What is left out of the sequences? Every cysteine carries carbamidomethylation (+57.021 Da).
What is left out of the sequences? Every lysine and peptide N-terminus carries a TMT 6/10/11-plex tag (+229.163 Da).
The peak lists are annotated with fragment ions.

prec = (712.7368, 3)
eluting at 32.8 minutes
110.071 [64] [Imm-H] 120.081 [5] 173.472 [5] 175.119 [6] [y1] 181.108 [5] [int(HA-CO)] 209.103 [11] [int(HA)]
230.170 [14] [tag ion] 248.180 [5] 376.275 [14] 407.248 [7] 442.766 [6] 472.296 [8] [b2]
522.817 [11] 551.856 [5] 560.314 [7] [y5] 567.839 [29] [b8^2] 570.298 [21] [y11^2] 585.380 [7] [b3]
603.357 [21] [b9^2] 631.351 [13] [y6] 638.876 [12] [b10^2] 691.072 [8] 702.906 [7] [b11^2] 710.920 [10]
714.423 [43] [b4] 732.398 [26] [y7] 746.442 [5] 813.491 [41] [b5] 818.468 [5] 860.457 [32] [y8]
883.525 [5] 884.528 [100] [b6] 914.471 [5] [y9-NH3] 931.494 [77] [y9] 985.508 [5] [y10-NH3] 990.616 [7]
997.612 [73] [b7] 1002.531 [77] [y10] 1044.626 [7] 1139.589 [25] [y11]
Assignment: LELEVAIHAAQTAANISR
Confidence: 0.99
Close rivals: n/a
Modified residues: only the fixed ones
Precursor error: -0.7 ppm
Protein: Uncharacterized protein (CTHT_0007660, G0RYR8)
Residues: 7-24
Taxon: Chaetomium thermophilum
Precursor neutral mass: 2135.189 Da
Residues the ladder does not order: L1-E2, A14-S17

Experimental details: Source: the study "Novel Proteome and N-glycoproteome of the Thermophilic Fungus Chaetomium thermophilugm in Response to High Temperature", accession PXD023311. This one is from Thermochaetoides thermophila. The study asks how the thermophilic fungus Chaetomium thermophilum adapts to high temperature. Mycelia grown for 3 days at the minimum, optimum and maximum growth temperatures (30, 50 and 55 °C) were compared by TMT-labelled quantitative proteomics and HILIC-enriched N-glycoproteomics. Recorded for this sample: strain: CGMCC 3.17990; material: mycelium; medium: CCM medium; time: 3 days growth; temperature: 30, 50 and 55 °C mixed in one TMT set; fraction: 15. Proteins were digested with trypsin. Fragmentation was carried out by HCD, with Q Exactive Plus as the instrument.